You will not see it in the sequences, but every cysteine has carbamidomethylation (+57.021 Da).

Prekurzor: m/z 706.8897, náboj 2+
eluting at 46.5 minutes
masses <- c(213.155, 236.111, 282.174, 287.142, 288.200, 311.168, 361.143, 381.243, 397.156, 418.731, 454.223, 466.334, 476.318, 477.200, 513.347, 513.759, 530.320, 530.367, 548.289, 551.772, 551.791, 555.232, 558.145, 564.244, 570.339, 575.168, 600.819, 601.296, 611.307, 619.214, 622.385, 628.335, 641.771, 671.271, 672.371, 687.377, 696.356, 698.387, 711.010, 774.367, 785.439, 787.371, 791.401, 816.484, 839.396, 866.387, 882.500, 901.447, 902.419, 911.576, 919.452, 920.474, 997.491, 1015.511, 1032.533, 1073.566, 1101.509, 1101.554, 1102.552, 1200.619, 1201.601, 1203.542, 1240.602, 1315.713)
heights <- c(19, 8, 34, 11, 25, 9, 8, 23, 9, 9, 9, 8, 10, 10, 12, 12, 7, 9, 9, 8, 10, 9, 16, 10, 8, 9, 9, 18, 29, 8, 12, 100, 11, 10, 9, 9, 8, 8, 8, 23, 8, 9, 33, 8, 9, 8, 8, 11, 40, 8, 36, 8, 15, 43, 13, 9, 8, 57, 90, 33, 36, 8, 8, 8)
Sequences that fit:
1. VIVS(-h2o)LQYPQDLR (high, 90%)
Modified residues: dehydration on S4; Chemical formula: C65H105N17O18; Monoisotopic mass: 1411.7823 Da; Precursor error: -12.4 ppm; Explained intensity: 51%; Cleavages seen: 8 of 11; Observed mass: 1411.765 Da
Fragment annotation: 628.335: y5, 1101.554: y9, 1015.511: y8-NH3, 902.419: y7-NH3, 919.452: y7, 1200.619: y10, 791.401: y6, 611.307: y5-NH3, 288.200: y2, 381.243: b4, 774.367: y6-NH3, 213.155: b2, 1032.533: y8, 622.385: b6, 901.447: y7-H2O, 476.318: b5-H2O, 454.223: int PQDL, 600.819: y10^2, 311.168: int S(-h2o)LQ, 882.500: b8, 785.439: b7, 698.387: prec-NH3^2

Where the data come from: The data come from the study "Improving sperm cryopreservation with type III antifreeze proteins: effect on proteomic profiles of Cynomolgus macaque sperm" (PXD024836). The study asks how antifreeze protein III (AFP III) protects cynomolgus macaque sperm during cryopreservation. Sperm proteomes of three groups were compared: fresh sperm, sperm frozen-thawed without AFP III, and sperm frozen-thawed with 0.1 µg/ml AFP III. Sample details: organism: Macaca fascicularis; material: sperm. Peptides were produced with trypsin as the protease. Run on timsTOF Pro.